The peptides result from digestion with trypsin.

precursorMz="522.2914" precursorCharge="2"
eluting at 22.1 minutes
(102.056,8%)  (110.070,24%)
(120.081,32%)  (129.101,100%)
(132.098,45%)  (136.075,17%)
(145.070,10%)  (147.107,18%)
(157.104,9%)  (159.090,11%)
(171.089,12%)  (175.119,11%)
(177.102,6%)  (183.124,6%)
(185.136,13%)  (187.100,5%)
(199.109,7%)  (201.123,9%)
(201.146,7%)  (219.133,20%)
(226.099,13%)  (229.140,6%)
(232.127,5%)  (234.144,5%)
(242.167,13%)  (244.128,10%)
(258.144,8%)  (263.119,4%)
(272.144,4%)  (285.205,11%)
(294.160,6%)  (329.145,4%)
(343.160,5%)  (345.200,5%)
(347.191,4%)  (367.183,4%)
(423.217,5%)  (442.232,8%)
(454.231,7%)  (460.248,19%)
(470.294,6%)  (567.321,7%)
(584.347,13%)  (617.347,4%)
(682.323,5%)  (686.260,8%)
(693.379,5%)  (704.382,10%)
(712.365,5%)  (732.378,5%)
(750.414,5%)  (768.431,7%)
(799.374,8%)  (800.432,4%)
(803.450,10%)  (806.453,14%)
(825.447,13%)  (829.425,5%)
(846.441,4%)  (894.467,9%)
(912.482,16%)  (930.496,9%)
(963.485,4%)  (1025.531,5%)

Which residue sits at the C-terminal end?
Leucine or isoleucine, symbol L/I.

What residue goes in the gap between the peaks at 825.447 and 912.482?
The residue mass of serine (S) is 87.032, which matches the gap of 87.035.

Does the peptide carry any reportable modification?
No modification to report.

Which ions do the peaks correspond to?
y2-18 201.123; y2 219.133; y3-18 258.144; int PSGS 329.145; int LDN 343.160; y5-18 442.232; y5 460.248; b4 470.294; b5-17 567.321; b5 584.347; b7-18 750.414; b7 768.431; b8 825.447; b9-18 894.467; b9 912.482; y9 930.496

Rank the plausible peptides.
IKLDNPSGSL 99%

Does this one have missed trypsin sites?
Missed after K2; count 1.

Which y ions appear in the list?
y2, y5 and y9.